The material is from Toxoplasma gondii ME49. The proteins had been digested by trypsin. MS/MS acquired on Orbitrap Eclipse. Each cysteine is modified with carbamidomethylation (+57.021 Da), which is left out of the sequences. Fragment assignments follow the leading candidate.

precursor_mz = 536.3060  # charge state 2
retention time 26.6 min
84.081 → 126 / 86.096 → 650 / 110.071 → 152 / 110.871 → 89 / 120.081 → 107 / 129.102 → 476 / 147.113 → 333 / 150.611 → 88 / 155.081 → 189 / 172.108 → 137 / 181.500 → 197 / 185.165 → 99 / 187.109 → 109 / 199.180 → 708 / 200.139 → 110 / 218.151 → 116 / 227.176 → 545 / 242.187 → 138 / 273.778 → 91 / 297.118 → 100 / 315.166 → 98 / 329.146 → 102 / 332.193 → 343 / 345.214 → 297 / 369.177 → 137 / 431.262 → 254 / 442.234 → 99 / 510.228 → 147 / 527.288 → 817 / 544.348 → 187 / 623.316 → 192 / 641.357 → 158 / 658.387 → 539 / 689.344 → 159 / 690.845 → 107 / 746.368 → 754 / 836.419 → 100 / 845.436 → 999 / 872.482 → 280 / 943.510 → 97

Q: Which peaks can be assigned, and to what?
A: 845.436 = y8, 746.368 = y7, 199.180 = a2, 86.096 = Imm-L/I, 227.176 = b2, 129.102 = y1-H2O, 147.113 = y1, 345.214 = y3, 689.344 = y6, 84.081 = Imm-K-NH3

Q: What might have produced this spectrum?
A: LLVGSEQPTK [confident]

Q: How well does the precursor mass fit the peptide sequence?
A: The expected m/z is 536.3059, making the error +0.3 ppm.

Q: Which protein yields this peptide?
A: ATP-binding cassette sub-family F member 1 (TGME49_318710, A0A125YVQ4), residues 631 to 640.

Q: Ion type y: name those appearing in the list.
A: y1, y3, y6, y7 and y8.

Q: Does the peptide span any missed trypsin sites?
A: The peptide contains none.